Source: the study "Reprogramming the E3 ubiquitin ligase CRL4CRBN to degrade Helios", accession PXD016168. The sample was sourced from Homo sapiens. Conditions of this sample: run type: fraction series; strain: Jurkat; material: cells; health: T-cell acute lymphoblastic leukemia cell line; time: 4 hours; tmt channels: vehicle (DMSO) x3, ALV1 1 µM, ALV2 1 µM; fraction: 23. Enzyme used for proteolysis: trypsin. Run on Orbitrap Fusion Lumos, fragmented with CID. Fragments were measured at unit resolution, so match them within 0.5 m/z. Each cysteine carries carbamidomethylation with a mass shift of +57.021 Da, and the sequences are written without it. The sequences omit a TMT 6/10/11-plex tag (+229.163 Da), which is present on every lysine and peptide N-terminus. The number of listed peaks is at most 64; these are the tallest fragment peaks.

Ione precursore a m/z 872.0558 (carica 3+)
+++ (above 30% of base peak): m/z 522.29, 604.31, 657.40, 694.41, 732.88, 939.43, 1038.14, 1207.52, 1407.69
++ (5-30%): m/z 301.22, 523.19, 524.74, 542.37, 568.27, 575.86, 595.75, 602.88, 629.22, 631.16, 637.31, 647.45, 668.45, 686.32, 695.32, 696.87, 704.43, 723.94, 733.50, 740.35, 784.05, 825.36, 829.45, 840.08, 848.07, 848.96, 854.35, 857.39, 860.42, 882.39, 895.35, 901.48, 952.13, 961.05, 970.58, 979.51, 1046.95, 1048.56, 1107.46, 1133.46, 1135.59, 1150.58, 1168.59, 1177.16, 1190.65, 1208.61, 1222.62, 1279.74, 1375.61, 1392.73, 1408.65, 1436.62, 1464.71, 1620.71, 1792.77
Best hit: APGSDPFM(ox)SSGQGPNGGMGDPYSR
Conf.: 0.99
Not ruled out: none close
Formula: C106[13C]4H165N30[15N]O39S2; Theoretical neutral mass: 2613.1427 Da; Share of listed intensity explained: 82%; Bond coverage: 17 of 23; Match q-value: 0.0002; Protein's organism: Homo sapiens; Precursor neutral mass: 2613.146 Da; Order not fixed by the main ion series: P2-S4, P6-F7, P14-N15, P21-Y22, S23-R24
Assigned peaks: 522.29 (y4); 1407.69 (b12); 657.40 (b5); 694.41 (y6); 1207.52 (y12); 732.88 (b13²⁺); 604.31 (y12²⁺); 1038.14 (b20-H2O²⁺); 939.43 (y9); 1222.62 (b10); 301.22 (b1); 1048.56 (b8); 961.05 (b18²⁺); 901.48 (b7); 1150.58 (y11); 696.87 (y14²⁺); 1046.95 (b20²⁺); 979.51 (y19²⁺); 952.13 (b18-H2O²⁺); 1464.71 (b13); 784.05 (y16²⁺); 1135.59 (b9); 575.86 (y11²⁺); 970.58 (y19-H2O²⁺); 1279.74 (b11); 825.36 (y7); 668.45 (y13²⁺); 882.39 (y8); 637.31 (y5); 595.75 (y12-NH3²⁺ or y12-H2O²⁺); 1177.16 (b22²⁺); 1392.73 (y14); 1408.65 (b12 isotope); 1208.61 (y12 isotope); 695.32 (y6 isotope); 523.19 (y4 isotope); 740.35 (y15²⁺); 829.45 (b15-H2O²⁺); 1190.65 (y12-NH3); 895.35 (b17²⁺); 857.39 (y17²⁺); 568.27 (b9²⁺); 542.37 (b4); 1133.46 (y11-NH3); 1375.61 (y14-NH3); 704.43 (b12²⁺); 723.94 (b13-H2O²⁺)